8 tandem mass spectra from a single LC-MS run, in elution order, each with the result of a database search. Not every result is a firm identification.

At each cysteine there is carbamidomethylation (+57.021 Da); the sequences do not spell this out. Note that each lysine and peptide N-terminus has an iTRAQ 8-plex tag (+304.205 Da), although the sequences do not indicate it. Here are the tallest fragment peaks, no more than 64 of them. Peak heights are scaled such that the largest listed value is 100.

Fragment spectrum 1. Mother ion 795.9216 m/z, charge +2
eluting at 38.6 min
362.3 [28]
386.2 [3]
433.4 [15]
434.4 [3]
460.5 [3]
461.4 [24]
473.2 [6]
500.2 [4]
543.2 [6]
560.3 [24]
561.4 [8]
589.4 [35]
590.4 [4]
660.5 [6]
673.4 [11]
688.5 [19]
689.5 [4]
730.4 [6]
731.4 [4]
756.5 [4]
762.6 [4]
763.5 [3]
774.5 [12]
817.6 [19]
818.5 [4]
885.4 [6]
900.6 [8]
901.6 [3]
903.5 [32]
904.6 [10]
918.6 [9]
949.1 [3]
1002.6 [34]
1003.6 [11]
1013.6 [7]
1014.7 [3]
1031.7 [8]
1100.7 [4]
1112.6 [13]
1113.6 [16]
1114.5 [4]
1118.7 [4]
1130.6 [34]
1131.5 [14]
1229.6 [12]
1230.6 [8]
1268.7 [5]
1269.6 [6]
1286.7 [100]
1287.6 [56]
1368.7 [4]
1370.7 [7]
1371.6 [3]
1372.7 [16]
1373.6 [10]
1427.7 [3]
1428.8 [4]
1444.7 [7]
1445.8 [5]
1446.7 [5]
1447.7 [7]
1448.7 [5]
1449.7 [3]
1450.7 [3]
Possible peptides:
1. GVQVETISSGD(-18.01)GR, probability 0.65
2. GVQVETISS(-18.01)GDGR, probability 0.20
3. something unlisted, probability 0.15
The fragments leave the site open.
Fragment matches (best match):
y4	386.2
y5	473.2
y6	560.3
y7	673.4
y8	774.5
y9	903.5
y10	1002.6
y11	1130.6
y12	1229.6
b1	362.3
b2	461.4
b3	589.4
b4	688.5
b5	817.6
b6	918.6
b7	1031.7
b8	1118.7
y6-NH3	543.2
y8-H2O	756.5
y9-H2O	885.4
y11-H2O	1112.6
y11-NH3	1113.6
b6-H2O	900.6
b7-H2O	1013.6
b8-H2O	1100.7
a2	433.4
a4	660.5
b3 isotope	590.4
b4 isotope	689.5
b5 isotope	818.5
y9 isotope	904.6
y10 isotope	1003.6
y11-NH3 isotope	1114.5
y11 isotope	1131.5
y12 isotope	1230.6

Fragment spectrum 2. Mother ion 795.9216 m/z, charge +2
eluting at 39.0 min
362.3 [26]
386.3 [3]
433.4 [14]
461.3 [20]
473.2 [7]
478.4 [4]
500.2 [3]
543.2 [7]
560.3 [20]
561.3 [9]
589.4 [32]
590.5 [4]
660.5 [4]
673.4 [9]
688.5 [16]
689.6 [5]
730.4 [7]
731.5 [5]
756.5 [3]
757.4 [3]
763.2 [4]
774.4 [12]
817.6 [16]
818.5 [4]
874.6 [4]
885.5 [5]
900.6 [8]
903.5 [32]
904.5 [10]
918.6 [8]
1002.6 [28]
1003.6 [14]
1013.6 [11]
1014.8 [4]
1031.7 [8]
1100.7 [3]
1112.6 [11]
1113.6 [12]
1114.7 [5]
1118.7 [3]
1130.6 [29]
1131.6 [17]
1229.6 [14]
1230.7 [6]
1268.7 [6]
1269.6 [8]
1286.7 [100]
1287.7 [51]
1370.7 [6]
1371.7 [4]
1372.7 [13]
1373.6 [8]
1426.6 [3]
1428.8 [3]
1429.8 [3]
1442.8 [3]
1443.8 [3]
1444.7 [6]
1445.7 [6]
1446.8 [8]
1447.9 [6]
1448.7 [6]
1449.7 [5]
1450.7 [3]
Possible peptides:
1. GVQVETISSGD(-18.01)GR, probability 0.65
2. GVQVETISS(-18.01)GDGR, probability 0.20
3. something unlisted, probability 0.15
The fragments leave the site open.
Fragment matches (best match):
y4	386.3
y5	473.2
y6	560.3
y7	673.4
y8	774.4
y9	903.5
y10	1002.6
y11	1130.6
y12	1229.6
b1	362.3
b2	461.3
b3	589.4
b4	688.5
b5	817.6
b6	918.6
b7	1031.7
b8	1118.7
y6-NH3	543.2
y8-H2O	756.5
y9-H2O	885.5
y11-H2O	1112.6
y11-NH3	1113.6
b6-H2O	900.6
b7-H2O	1013.6
b8-H2O	1100.7
a2	433.4
a4	660.5
y6 isotope	561.3
b3 isotope	590.5
b4 isotope	689.6
b5 isotope	818.5
y9 isotope	904.5
y10 isotope	1003.6
y11-NH3 isotope	1114.7
y11 isotope	1131.6
y12 isotope	1230.7

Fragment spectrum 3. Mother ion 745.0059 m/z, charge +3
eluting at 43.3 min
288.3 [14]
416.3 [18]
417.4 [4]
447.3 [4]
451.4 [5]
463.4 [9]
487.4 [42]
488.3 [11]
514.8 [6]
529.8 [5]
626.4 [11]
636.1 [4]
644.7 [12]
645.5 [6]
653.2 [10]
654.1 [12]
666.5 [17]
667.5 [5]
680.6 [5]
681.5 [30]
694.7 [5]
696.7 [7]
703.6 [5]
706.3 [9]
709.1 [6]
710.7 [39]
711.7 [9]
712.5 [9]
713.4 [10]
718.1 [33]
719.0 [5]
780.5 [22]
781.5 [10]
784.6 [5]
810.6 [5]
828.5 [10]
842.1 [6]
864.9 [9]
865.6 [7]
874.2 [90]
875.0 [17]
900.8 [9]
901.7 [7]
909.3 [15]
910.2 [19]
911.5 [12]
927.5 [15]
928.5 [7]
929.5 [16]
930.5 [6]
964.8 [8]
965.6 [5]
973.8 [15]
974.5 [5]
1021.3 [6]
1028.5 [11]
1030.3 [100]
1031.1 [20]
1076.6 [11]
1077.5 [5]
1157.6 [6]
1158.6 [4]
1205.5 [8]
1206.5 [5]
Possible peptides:
1. SAYDSTM(+15.99)ETM(+31.99)NYAQIR, probability 0.85
2. something unlisted, probability 0.15
Molecular formula: C85[13C]7H145N24[15N]O35S2 | Calculated mass: 2231.9982 Da | Precursor mass error: -1.0 ppm
Fragment matches:
y2	288.3
y3	416.3
y4	487.4
y7	927.5
y8	1028.5
y8²⁺	514.8
y9	1157.6
y10²⁺	653.2
y11²⁺	703.6
b2	463.4
b3	626.4
b5	828.5
b6	929.5
b7	1076.6
b8	1205.5
b9²⁺	654.1
b12²⁺	874.2
b13²⁺	909.3
b14²⁺	973.8
b15²⁺	1030.3
b6-H2O	911.5
b12-H2O²⁺	864.9
y3 isotope	417.4
y4 isotope	488.3
y7 isotope	928.5
b6 isotope	930.5
b7 isotope	1077.5
y9 isotope	1158.6
b8 isotope	1206.5

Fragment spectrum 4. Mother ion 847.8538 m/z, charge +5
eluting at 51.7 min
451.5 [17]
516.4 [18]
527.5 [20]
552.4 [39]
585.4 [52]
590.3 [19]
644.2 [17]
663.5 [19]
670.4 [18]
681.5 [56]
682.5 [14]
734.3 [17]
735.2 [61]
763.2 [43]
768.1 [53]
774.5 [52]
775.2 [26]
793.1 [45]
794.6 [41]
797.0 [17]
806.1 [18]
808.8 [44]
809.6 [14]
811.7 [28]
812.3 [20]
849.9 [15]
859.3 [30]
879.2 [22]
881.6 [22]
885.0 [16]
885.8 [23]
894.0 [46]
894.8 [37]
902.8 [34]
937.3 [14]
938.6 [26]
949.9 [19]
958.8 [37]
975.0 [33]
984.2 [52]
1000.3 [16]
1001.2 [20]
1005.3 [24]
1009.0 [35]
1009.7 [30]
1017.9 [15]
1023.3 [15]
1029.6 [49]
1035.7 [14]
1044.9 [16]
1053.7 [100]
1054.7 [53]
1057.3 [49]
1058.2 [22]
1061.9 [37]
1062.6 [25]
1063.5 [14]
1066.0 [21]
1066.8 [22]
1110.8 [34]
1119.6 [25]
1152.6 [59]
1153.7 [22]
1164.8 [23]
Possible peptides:
1. TKSENGLEFTSSGSANTETTKVN(+0.98)GSLETK, probability 0.65
2. TKSEN(+0.98)GLEFTSSGSANTETTKVNGSLETK, probability 0.30
The fragments leave the site open.
Fragment matches (best match):
y1	451.5
y2	552.4
y3	681.5
y4	794.6
y5	881.6
y6	938.6
y7	1053.7
y8	1152.6
y9²⁺	793.1
y12²⁺	958.8
y14²⁺	1066.0
y3-H2O	663.5
y7-H2O	1035.7
y3 isotope	682.5
y8 isotope	1153.7

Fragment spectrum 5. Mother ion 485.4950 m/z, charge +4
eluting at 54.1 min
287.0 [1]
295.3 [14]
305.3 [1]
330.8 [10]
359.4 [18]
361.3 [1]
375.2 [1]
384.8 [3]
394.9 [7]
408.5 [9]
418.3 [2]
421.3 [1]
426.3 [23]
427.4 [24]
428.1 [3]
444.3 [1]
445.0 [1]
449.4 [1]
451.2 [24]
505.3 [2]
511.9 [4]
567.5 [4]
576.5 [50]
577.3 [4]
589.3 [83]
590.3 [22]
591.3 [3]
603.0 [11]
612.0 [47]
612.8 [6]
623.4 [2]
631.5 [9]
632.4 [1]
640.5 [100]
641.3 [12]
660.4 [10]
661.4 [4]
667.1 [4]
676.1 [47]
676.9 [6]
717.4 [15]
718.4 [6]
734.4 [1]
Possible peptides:
1. IFRDGEEAGAYD(-18.01)GPR, probability 0.85
2. something unlisted, probability 0.15
Molecular formula: C78[13C]7H127N24[15N]O27 | Calculated mass: 1937.9538 Da | Precursor mass error: -1.5 ppm
Fragment matches:
y4	426.3
y5	589.3
y5²⁺	295.3
y6	660.4
y6²⁺	330.8
y7	717.4
y7²⁺	359.4
y8²⁺	394.9
b6²⁺	511.9
b7²⁺	576.5
b8²⁺	612.0
b9²⁺	640.5
b10²⁺	676.1
b7-H2O²⁺	567.5
b8-H2O²⁺	603.0
b9-H2O²⁺	631.5
b10-H2O²⁺	667.1
y5 isotope	590.3
y6 isotope	661.4
y7 isotope	718.4

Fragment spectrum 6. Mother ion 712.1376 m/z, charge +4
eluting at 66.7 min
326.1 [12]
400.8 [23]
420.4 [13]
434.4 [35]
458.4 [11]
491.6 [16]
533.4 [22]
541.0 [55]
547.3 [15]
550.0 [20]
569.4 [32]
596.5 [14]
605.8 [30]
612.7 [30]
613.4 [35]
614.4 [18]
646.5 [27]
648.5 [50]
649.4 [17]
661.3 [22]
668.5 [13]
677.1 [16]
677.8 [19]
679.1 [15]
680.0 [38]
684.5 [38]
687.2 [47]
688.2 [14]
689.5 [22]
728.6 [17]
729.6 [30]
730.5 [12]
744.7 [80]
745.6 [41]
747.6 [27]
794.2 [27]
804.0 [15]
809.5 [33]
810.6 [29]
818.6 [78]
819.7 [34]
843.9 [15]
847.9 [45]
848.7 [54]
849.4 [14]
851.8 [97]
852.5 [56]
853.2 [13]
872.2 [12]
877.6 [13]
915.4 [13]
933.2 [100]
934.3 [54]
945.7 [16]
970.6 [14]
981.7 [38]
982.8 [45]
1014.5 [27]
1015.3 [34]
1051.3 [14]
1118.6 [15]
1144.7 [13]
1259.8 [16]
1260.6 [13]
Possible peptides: no reliable match

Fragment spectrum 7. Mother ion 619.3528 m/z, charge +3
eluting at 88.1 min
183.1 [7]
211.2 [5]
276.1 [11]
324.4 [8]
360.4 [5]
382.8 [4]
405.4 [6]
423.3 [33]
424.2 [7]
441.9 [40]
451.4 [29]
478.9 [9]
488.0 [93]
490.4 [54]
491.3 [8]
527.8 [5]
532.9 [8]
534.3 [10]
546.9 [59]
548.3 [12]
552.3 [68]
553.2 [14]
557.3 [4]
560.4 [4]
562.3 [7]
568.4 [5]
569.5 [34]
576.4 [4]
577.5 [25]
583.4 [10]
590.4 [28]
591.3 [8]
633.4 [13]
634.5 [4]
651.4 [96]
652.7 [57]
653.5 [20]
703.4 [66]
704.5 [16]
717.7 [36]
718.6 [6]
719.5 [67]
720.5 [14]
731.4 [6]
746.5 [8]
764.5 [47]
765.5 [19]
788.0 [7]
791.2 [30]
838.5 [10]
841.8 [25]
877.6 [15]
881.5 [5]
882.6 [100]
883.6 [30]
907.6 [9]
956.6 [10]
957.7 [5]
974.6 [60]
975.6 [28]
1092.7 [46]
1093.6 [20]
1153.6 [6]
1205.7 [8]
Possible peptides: unassigned

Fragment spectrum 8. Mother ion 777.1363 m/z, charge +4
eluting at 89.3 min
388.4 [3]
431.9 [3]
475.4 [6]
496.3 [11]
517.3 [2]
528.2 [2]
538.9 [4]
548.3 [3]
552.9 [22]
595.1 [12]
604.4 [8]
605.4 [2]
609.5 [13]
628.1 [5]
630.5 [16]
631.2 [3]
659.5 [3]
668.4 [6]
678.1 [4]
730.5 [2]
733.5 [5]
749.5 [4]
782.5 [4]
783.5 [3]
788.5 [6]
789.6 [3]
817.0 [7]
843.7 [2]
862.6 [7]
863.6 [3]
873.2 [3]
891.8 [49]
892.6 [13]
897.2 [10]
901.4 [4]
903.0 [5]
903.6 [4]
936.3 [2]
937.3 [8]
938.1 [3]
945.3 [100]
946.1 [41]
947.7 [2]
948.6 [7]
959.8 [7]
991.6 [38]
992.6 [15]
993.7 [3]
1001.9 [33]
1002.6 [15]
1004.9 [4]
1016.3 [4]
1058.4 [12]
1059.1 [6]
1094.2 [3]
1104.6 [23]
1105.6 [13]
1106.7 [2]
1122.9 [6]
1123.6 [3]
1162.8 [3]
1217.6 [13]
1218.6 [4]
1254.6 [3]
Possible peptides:
1. GIEEEEILP(+15.99)GFILCDLNNLCHSGR, probability 0.35
2. something unlisted, probability 0.65
Fragment matches:
y16²⁺	945.3
y16³⁺	630.5
y17²⁺	1001.9
y18²⁺	1058.4
b2	475.4
b3	604.4
b4	733.5
b5	862.6
b6	991.6
b6²⁺	496.3
b7	1104.6
b7²⁺	552.9
b8	1217.6
b8²⁺	609.5
b3 isotope	605.4
b5 isotope	863.6
b6 isotope	992.6
b7 isotope	1105.6
b8 isotope	1218.6

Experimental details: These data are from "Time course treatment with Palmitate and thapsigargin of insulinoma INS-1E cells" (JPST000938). The sample analysed here came from Rattus rattus. The sample: material: INS-1E insulinoma cells; strain: INS-1E. Enzymatic digestion was performed using trypsin. Mass spectrometer: LTQ Orbitrap Velos. Fragmentation method: CID. The fragment scans are low resolution (about ±0.5 m/z).